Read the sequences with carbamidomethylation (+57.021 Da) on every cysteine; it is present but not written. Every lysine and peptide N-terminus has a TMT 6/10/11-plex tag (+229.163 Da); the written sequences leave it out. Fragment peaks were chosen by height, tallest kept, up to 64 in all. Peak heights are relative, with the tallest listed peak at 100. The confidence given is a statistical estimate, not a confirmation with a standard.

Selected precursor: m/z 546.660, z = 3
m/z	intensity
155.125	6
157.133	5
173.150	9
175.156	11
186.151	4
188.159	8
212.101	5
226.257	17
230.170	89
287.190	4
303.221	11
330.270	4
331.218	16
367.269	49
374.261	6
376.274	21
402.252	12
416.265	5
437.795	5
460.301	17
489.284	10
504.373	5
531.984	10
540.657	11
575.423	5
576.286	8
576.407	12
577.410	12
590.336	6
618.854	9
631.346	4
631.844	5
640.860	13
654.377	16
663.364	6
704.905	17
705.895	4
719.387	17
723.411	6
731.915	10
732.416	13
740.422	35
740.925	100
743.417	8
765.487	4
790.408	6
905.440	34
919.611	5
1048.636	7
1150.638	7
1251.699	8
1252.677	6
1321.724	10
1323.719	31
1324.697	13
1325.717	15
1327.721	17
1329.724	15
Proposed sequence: TASTEADKK [very high]
Explained intensity: 43%
From protein: Thimet oligopeptidase (THOP1, P52888)
Protein positions: 96-104
Observed mass: 1636.958 Da
Stretches of unproven order: none
Peak assignments:
cleaved tag: 230.170
a1: 303.221
b1: 331.218
y2²⁺: 367.269
a2: 374.261
y1: 376.274
b2: 402.252
y3-NH3²⁺: 416.265
y4²⁺: 460.301
b3: 489.284
precursor-H2O³⁺: 540.657
b4: 590.336
y7²⁺: 618.854
b8²⁺: 631.844
y8²⁺: 654.377
b5: 719.387
b6: 790.408
b7: 905.440
y4: 919.611
y5: 1048.636

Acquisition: Source organism: Homo sapiens. Proteins were digested with trypsin. The instrument in this experiment was Orbitrap Fusion; ions were fragmented by HCD.